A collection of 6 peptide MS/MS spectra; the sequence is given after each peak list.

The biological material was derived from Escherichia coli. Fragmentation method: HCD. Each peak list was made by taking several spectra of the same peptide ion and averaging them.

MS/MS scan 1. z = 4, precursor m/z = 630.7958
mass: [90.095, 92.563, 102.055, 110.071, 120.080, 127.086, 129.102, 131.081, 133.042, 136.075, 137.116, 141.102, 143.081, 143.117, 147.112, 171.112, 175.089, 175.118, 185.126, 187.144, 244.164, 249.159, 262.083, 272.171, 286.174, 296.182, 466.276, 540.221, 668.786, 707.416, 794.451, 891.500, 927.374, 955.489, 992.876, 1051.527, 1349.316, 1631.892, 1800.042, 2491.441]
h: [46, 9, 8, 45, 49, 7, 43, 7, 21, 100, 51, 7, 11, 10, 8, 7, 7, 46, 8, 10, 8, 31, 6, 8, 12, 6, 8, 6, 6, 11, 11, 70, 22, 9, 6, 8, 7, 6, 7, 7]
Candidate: LC[Carbamidomethyl]EHC[Carbamidomethyl]LNPACVATC[Carbamidomethyl]PSGAIYKR
Confidence in the match: fairly confident
Elemental formula: C105H170N32O32S4
Annotated peaks: 175.118 y1, 466.276 y3, 707.416 y6, 794.451 y7, 891.500 y8, 1051.527 y9, 540.221 b4, 927.374 b7, 143.117 internal-VA-CO, 171.112 internal-VA, 185.126 internal-AI, 262.083 internal-TC[Carbamidomethyl], 102.055 imm. E, 110.071 imm. H, 133.042 imm. C(cam), 136.075 imm. Y

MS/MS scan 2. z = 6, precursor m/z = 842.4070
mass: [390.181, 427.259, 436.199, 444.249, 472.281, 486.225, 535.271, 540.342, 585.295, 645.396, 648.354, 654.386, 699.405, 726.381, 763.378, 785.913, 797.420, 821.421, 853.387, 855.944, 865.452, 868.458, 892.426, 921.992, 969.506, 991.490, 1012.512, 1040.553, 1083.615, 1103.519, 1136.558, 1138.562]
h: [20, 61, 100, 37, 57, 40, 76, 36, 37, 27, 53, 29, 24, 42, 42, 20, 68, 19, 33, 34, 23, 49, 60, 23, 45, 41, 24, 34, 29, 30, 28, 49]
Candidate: KVTDGVVTDEIHYLSAIEEGNYVIAQANSNLDEEGHFVEDLVTC[Carbamidomethyl]R
Confidence in the match: fairly confident
Elemental formula: C218H338N58O78S
Annotated peaks: 436.199 y3, 535.271 y4, 648.354 y5, 763.378 y6, 892.426 y7, 991.490 y8, 1138.562 y9, 853.387 y14++, 444.249 b4, 699.405 b7, 785.913 b14++, 855.944 b16-H2O++

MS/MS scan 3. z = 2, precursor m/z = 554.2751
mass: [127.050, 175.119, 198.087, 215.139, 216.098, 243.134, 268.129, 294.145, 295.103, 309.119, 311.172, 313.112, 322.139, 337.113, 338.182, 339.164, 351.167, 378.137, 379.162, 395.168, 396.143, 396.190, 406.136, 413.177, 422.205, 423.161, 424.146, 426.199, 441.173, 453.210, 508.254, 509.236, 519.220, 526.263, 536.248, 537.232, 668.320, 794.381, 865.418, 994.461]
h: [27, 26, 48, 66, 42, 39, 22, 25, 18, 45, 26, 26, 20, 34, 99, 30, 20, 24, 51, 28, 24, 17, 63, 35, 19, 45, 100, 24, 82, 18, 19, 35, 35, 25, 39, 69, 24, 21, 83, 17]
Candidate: LEANNIDYR
Confidence in the match: confident
Elemental formula: C47H74N14O17
Annotated peaks: 175.119 y1, 338.182 y2, 453.210 y3, 794.381 y6, 865.418 y7, 994.461 y8, 243.134 b2, 215.139 a2

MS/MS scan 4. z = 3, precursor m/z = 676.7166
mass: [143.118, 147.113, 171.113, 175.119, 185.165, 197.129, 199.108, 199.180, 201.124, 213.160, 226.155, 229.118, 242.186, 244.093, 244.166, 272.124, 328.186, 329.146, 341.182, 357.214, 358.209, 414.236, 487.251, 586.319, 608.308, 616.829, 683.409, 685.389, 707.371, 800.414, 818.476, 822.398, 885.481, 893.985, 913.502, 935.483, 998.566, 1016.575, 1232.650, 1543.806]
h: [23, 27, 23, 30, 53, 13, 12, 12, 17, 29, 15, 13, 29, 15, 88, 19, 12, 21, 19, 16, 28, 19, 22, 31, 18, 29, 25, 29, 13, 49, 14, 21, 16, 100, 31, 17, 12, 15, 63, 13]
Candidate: LKDGVGLLPTVLDVVENPK with a sodium ion in place of a proton (+21.982 Da) (unlocalised)
Confidence in the match: confident
Annotated peaks: 147.113 y1, 244.166 y2, 358.209 y3, 487.251 y4, 586.319 y5, 685.389 y6, 822.398 y7, 935.483 y8, 1232.650 y11, 616.829 y11++, 893.985 y17++, 242.186 b2, 357.214 b3, 414.236 b4, 683.409 b7, 226.155 y2-H2O, 341.182 y3-NH3, 199.108 b4-NH3++, 143.118 internal-GL-CO, 171.113 internal-GL, 185.165 internal-VL-CO, 201.124 internal-TV, 213.160 internal-VL, 229.118 internal-VE, 244.093 internal-EN, 272.124 internal-DGV, 328.186 internal-VVE, 329.146 internal-DGVG

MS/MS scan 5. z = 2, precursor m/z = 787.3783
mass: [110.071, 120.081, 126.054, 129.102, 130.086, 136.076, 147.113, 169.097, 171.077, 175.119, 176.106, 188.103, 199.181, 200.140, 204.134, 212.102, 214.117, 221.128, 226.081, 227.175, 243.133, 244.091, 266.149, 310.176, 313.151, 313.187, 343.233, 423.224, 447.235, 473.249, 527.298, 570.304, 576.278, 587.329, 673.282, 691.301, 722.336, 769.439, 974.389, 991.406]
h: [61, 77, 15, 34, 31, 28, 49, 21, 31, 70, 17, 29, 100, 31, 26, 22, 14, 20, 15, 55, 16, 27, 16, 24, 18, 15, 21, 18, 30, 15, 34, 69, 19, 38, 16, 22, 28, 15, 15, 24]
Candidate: LLENLNADDEHYK
Confidence in the match: confident
Elemental formula: C68H104N18O25
Annotated peaks: 147.113 y1, 310.176 y2, 447.235 y3, 576.278 y4, 691.301 y5, 991.406 y8, 227.175 b2, 129.102 y1-H2O, 130.086 y1-NH3, 974.389 y8-NH3, 199.181 a2, 226.081 internal-EN-H2O, 243.133 internal-LE, 244.091 internal-EN, 110.071 imm. H, 136.076 imm. Y

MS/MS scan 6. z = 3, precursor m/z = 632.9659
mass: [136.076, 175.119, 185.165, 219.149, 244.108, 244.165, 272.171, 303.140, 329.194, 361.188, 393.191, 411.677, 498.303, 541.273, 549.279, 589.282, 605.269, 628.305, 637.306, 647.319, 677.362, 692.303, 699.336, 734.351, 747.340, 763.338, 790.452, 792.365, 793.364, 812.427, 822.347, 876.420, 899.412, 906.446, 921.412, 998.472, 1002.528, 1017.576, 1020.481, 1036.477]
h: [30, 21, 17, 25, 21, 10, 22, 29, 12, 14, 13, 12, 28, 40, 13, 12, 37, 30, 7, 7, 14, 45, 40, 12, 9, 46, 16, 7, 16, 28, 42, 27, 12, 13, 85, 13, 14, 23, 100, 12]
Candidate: KGEMN[Deamidated]FDVVIASPDAM[Oxidation]R
Confidence in the match: fairly confident
Elemental formula: C80H129N21O28S2
Annotated peaks: 175.119 y1, 393.191 y3, 605.269 y5, 303.140 y5++, 692.303 y6, 763.338 y7, 876.420 y8, 329.194 y3-CH4SO, 541.273 y5-CH4SO, 628.305 y6-CH4SO, 699.336 y7-CH4SO, 812.427 y8-CH4SO